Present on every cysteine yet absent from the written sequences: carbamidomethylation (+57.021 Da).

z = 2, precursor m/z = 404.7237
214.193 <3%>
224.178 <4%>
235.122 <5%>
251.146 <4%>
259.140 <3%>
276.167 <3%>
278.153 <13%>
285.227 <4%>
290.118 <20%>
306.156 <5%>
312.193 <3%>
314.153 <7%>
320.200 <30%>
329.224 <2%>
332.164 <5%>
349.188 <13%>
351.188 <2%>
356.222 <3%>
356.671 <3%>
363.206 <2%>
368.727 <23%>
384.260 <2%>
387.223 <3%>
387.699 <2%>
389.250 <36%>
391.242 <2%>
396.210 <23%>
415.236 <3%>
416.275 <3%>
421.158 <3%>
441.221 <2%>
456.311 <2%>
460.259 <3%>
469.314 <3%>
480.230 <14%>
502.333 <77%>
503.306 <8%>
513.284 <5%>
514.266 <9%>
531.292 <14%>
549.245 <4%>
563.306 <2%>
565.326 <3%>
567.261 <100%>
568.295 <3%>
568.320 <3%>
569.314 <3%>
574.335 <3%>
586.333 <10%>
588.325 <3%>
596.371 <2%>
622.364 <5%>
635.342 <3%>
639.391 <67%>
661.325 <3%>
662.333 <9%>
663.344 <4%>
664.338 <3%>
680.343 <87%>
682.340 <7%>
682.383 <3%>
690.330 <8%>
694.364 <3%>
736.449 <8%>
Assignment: KISMAMK
Conf.: firm, 99%
Chemical formula: C34H65N9O9S2
Calculated monoisotopic mass: 807.4347 Da
Matched intensity: 46%
Protein match: Small ribosomal subunit protein uS7 (rpsG, A0A1G5J6L1)
Location: 98-104
Residues the ladder does not order: none
Fragment ions:
278.153  y2
349.188  y3
480.230  y4
567.261  y5
680.343  y6
460.259  b4
531.292  b5
662.333  b6
332.164  y3-NH3
549.245  y5-H2O
224.178  b2-H2O
312.193  b3-NH3
513.284  b5-H2O
514.266  b5-NH3
214.193  a2
396.210  precursor-NH3++
290.118  SMA internal
421.158  SMAM internal
Apparently also in the isolation window: APHLITR, charge 2, m/z 404.24; its peaks: y2 276.167, b3 306.156, y3 389.250, y4 502.333, y5 639.391

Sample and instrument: Sample origin: Flavobacterium sp. F52. Sample details: material: whole cells; medium: minimal A medium with glucose. Digested with trypsin. Analysis was carried out on Orbitrap Fusion.